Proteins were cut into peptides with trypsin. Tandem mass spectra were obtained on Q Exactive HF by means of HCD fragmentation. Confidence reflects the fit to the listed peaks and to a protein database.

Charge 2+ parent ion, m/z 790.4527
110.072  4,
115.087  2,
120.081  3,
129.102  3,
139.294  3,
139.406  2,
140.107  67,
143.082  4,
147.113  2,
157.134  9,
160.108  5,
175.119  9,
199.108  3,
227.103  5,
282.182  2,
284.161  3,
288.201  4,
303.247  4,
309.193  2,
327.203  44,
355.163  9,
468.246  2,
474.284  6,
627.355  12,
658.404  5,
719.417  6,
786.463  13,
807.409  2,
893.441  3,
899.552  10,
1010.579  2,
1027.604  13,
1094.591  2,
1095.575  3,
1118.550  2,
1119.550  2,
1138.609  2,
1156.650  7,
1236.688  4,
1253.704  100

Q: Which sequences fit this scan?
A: AAK(+56.03)PEQIQK(+56.03)WIR
Est. probability: 90%

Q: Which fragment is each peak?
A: a2 115.09, b2 143.08, y1 175.12, int PE-28 199.11, int PE 227.10, int K(+56.03)P 282.18, y2 288.20, b3-18 309.19, b3 327.20, int PEQ 355.16, int PEQI 468.25, y3 474.28, y9^2 627.36, y4 658.40, y10^2 719.42, y5 786.46, y6 899.55, y7-17 1010.58, y7 1027.60, y8 1156.65, y9 1253.70

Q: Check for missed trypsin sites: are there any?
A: None present.